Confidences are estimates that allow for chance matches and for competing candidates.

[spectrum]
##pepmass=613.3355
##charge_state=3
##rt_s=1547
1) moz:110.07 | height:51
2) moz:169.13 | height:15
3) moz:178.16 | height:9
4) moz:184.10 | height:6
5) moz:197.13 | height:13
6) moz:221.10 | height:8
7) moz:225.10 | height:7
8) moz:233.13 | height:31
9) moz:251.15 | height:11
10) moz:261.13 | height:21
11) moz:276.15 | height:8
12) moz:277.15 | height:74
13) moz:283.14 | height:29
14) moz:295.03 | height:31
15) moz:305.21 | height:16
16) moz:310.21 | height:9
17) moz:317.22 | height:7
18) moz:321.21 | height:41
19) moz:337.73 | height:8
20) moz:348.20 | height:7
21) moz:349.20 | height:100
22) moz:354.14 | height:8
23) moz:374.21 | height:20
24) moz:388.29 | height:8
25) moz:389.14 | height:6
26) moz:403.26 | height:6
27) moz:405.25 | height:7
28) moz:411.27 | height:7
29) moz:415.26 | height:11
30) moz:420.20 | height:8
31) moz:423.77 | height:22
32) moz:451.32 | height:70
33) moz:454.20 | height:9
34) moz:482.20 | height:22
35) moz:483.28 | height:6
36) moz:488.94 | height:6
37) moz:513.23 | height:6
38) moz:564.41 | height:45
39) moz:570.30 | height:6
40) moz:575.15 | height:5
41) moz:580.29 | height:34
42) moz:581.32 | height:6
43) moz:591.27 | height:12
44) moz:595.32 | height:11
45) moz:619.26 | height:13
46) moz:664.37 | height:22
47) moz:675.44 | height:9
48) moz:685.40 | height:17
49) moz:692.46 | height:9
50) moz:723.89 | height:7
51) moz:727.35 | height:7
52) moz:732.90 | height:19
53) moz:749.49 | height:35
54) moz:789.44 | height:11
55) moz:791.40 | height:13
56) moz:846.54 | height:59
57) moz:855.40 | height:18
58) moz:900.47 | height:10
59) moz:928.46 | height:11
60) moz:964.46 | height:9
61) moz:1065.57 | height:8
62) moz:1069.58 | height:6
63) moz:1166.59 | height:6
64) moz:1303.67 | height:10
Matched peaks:
- 110.07: imm(H)
- 197.13: b(2)-CH4SO+
- 225.10: int. HS
- 233.13: a(2)+
- 251.15: int. LH
- 261.13: b(2)+
- 283.14: int. PGQ
- 305.21: tag ion
- 310.21: b(3)-CH4SO+
- 354.14: int. HSE
- 374.21: b(3)+
- 415.26: y(5)-NH3++
- 420.20: int. QHPG
- 423.77: y(5)++
- 451.32: y(1)+
- 482.20: int. HSEQ
- 488.94: y(10)+++
- 564.41: y(2)+
- 580.29: b(5)-H2O+
- 664.37: y(9)++
- 675.44: y(3)-NH3+
- 692.46: y(3)+
- 723.89: y(10)-H2O++
- 727.35: b(6)+
- 732.90: y(10)++
- 749.49: y(4)+
- 789.44: y(11)++
- 791.40: b(7)-CH4SO+
- 846.54: y(5)+
- 855.40: b(7)+
- 928.46: b(8)-CH4SO+
Call: M[+15.9949]LLHSEQHPGQLK[+304.2071]
Estimated confidence: very high
Mods: oxidation on M1 and a TMTpro tag on K13
Formula: C74[13C]7H133N21[15N]2O23S
Calculated mass: 1836.9841 Da
Precursor error: +0.3 ppm
Intensity explained: 57%
Cleavages seen: 10 of 12
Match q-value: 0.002
Protein match: Pyrroline-5-carboxylate reductase 1, mitochondrial (PYCR1, P32322)
Position in protein: 216-228
Species: Homo sapiens

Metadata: Sample from Homo sapiens. Conditions of this sample: strain: HAP1; material: cells; genotype: MTHFD1 K56R; extract: BFP pulldown. Digestion: trypsin. Instrument = Orbitrap Fusion Lumos; fragmentation = HCD.